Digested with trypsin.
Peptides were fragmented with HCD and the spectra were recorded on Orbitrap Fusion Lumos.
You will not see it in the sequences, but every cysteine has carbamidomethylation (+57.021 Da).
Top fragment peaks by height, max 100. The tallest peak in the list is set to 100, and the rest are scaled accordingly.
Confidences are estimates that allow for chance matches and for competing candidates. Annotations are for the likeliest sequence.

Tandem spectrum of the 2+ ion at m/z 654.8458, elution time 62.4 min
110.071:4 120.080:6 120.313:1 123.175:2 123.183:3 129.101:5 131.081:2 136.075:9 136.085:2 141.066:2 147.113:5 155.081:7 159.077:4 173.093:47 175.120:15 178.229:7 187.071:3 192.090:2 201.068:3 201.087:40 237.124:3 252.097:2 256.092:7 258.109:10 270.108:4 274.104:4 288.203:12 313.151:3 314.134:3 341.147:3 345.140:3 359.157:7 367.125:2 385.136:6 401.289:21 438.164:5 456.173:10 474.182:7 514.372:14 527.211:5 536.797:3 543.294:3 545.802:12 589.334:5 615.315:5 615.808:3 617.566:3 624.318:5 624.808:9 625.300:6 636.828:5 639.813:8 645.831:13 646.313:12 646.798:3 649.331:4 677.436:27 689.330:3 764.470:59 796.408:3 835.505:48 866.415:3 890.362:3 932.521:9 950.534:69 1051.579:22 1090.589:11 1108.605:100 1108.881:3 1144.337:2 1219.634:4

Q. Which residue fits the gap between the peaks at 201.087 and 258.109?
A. A difference of 57.022 is observed; it matches glycine (G), residue mass 57.021.

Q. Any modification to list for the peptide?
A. Negative.

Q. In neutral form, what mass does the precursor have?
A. The value is 1307.677 Da, the product of (m/z − 1.00728) and 2.

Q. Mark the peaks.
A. 175.120 y1 +R, 288.203 y2 +I, 401.289 y3 +L, 514.372 y4 +I, 677.436 y5 +Y, 764.470 y6 +S, 835.505 y7 +A, 950.534 y8 +D, 1051.579 y9 +T, 1108.605 y10 +G, 201.087 b2 +AE, 258.109 b3 +G, 359.157 b4 +T, 474.182 b5 +D, 932.521 y8-18, 1090.589 y10-18, 545.802 y10-18(2+), 1219.634 y11-18, 341.147 b4-18, 456.173 b5-18, 527.211 b6-18, 173.093 a2, 131.081 internal-GT-28, 141.066 internal-GT-18, 159.077 internal-GT, 187.071 internal-EG, 256.092 internal-GTD-18, 274.104 internal-GTD, 345.140 internal-GTDA, 136.075 imm(Y)

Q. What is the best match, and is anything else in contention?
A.
  AEGTDASYILIR (secure, 99%)

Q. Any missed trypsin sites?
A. Zero.

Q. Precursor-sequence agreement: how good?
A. The error is +3.8 ppm, given a calculated m/z of 654.8433.

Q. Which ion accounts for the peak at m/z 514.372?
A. At m/z 514.372 the ion is y4, which denotes the last 4 residues (ILIR), charge 1+.